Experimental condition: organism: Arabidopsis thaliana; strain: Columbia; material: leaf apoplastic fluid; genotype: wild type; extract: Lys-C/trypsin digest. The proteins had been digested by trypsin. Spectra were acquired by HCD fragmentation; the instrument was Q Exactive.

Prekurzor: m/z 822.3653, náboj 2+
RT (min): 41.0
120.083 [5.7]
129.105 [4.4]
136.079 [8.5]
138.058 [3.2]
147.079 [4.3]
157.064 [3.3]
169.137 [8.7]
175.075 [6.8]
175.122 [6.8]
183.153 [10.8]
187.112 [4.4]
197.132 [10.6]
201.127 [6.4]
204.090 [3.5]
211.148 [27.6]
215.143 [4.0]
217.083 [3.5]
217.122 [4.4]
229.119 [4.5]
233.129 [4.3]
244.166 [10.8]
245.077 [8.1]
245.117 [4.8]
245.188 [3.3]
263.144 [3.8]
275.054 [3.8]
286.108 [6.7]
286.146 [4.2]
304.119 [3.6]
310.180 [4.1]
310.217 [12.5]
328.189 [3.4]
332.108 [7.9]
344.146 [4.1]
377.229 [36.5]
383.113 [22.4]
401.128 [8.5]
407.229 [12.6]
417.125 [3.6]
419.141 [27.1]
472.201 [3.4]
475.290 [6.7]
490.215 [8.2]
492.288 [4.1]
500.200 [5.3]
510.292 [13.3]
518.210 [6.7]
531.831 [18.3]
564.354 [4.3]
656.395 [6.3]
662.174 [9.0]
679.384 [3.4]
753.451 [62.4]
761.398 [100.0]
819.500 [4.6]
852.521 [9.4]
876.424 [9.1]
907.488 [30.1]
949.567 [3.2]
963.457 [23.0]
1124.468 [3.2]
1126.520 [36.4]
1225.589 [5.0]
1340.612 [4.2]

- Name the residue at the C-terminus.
  Arginine [R].

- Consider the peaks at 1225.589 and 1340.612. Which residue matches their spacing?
  Difference 115.023, in line with aspartate (D) (residue mass 115.027).

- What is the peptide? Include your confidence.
  SSEDVYSDPGSTMLR - confident, 99%

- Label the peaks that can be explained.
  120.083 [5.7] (unknown)
129.105 [4.4] (unknown)
136.079 [8.5] (unknown)
138.058 [3.2] (unknown)
147.079 [4.3] (unknown)
157.064 [3.3] (unknown)
169.137 [8.7] (unknown)
175.075 [6.8] (unknown)
175.122 [6.8] (unknown)
183.153 [10.8] (unknown)
187.112 [4.4] (unknown)
197.132 [10.6] (unknown)
201.127 [6.4] (unknown)
204.090 [3.5] (unknown)
211.148 [27.6] (unknown)
215.143 [4.0] (unknown)
217.083 [3.5] (unknown)
217.122 [4.4] (unknown)
229.119 [4.5] (unknown)
233.129 [4.3] (unknown)
244.166 [10.8] (unknown)
245.077 [8.1] (unknown)
245.117 [4.8] (unknown)
245.188 [3.3] (unknown)
263.144 [3.8] (unknown)
275.054 [3.8] (unknown)
286.108 [6.7] (unknown)
286.146 [4.2] (unknown)
304.119 [3.6] (unknown)
310.180 [4.1] (unknown)
310.217 [12.5] (unknown)
328.189 [3.4] (unknown)
332.108 [7.9] (internal SED)
344.146 [4.1] (internal EDV)
377.229 [36.5] (unknown)
383.113 [22.4] (unknown)
401.128 [8.5] (b4-H2O)
407.229 [12.6] (unknown)
417.125 [3.6] (unknown)
419.141 [27.1] (b4)
472.201 [3.4] (unknown)
475.290 [6.7] (unknown)
490.215 [8.2] (a5)
492.288 [4.1] (unknown)
500.200 [5.3] (b5-H2O)
510.292 [13.3] (unknown)
518.210 [6.7] (b5)
531.831 [18.3] (unknown)
564.354 [4.3] (unknown)
656.395 [6.3] (unknown)
662.174 [9.0] (unknown)
679.384 [3.4] (unknown)
753.451 [62.4] (unknown)
761.398 [100.0] (y7)
819.500 [4.6] (unknown)
852.521 [9.4] (unknown)
876.424 [9.1] (y8)
907.488 [30.1] (unknown)
949.567 [3.2] (unknown)
963.457 [23.0] (y9)
1124.468 [3.2] (unknown)
1126.520 [36.4] (y10)
1225.589 [5.0] (y11)
1340.612 [4.2] (y12)

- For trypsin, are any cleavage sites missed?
  Missed cleavages: none.

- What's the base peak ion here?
  m/z 761.398 is y7: the last 7 residues (PGSTMLR), charge 1+.

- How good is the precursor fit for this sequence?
  Calculated m/z: 822.3645; error: +1.0 ppm.

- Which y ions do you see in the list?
  y7, y8, y9, y10, y11 and y12.